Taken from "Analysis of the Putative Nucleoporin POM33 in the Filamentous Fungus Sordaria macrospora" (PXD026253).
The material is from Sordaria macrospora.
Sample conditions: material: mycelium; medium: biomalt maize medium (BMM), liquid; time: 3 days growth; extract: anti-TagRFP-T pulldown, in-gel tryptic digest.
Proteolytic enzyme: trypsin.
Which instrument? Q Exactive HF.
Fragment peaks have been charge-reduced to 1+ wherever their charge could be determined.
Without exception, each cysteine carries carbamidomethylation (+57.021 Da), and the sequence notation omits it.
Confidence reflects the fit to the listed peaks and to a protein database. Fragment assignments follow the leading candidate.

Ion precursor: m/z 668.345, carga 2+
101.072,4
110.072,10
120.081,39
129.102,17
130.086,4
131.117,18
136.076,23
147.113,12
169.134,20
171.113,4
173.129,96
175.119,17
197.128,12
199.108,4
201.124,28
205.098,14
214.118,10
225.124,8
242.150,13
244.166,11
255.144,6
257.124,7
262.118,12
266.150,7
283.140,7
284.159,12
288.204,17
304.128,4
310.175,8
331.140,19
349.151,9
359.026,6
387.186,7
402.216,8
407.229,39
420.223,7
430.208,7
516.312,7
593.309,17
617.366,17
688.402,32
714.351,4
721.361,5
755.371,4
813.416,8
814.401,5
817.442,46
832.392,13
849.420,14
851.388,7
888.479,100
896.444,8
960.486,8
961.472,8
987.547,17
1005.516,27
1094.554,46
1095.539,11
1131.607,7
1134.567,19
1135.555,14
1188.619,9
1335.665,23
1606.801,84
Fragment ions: 175.119 [y1], 288.204 [y2], 516.312 [y4], 617.366 [y5], 688.402 [y6], 817.442 [y7], 888.479 [y8], 987.547 [y9], 1131.607 [y11], 1188.619 [y12], 205.098 [b2], 262.118 [b3], 349.151 [b4], 331.140 [b4-18], 430.208 [b5-18], 387.186 [internal SVAE], 120.081 [immonium F]
Candidate: FGGSVAEATVEIR
Confidence: fairly high
Mods: none; Elemental formula: C58H94N16O20; Calculated mass: 1334.6830 Da; Explained intensity: 34%; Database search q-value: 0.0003; From protein: Uncharacterized protein (SMACR_06003, A0A8S8ZD65); Species: Sordaria macrospora; Observed mass: 1334.675 Da; Order taken from the database: V10-E11